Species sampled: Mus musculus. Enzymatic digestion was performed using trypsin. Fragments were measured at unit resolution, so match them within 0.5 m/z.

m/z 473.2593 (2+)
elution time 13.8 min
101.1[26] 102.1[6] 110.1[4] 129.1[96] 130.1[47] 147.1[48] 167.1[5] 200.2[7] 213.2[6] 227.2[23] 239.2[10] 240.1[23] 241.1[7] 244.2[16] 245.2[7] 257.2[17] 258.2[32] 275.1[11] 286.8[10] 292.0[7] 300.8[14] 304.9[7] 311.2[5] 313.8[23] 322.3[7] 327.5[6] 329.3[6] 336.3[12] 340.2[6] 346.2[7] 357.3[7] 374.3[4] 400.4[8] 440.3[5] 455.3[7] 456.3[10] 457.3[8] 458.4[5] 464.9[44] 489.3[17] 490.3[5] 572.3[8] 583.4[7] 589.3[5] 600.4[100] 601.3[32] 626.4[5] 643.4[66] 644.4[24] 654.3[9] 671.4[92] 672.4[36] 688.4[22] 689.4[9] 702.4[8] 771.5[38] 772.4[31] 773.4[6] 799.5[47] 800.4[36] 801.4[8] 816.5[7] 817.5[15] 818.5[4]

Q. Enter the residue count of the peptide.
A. Length: 8 residues.

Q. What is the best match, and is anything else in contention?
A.
1. SRIDQAQK, 95%

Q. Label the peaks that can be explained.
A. 129.1: y1-H2O, 147.1: y1, 227.2: b2-NH3, 244.2: b2, 257.2: y2-H2O, 258.2: y2-NH3, 275.1: y2, 300.8: b5++, 336.3: b6++, 340.2: b3-NH3, 346.2: y3, 357.3: b3, 400.4: b7++, 455.3: b4-NH3, 456.3: y4-H2O, 572.3: y5-NH3 or a5, 583.4: b5-NH3, 589.3: y5, 600.4: b5, 601.3: b5 13C, 654.3: b6-NH3, 671.4: b6, 672.4: b6 13C, 702.4: y6, 799.5: b7

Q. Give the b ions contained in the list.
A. b2, b3, b5, b6 and b7.

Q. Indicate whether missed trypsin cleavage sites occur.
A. The missed-cleavage count is 1, with no cut after R2.

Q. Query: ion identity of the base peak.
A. For m/z 600.4, the assignment is b5: the first 5 residues (SRIDQ), charge 1+.